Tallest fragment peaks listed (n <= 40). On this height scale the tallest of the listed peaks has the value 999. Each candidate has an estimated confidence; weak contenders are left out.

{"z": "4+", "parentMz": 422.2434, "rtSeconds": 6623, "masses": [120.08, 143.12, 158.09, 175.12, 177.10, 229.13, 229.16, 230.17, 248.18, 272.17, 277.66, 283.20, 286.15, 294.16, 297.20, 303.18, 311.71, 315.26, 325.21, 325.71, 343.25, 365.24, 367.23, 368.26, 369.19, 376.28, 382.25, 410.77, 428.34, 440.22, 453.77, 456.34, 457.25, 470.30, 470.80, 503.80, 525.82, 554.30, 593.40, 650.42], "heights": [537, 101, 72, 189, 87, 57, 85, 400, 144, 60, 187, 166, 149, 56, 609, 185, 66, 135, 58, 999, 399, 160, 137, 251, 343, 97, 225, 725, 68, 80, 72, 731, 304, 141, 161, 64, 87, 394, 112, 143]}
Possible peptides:
1) (tmt)-ILHGLGFTPAM(ox)QR - moderate
2) (tmt)-ILHGLGFTP(ox)AMQR - very low
Protein's organism: Homo sapiens
Peaks accounted for under the best match:
imm F	120.08
y1-17	158.09
y1	175.12
cleaved tag	230.17
y2-17	286.15
b3^2	297.20
y2	303.18
a1	315.26
b4^2	325.71
b1	343.25
b5^2	382.25
b6^2	410.77
a2	428.34
b2	456.34
y4-64	457.25
b8-18^2	525.82
y5-64	554.30
b3	593.40
b4	650.42

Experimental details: Material from Homo sapiens was analysed. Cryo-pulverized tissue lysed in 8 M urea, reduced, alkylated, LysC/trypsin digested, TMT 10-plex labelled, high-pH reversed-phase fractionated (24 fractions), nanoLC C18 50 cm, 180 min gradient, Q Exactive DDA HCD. Proteins were subjected to digestion with trypsin. For these measurements the instrument was Q Exactive and fragmentation was done by HCD.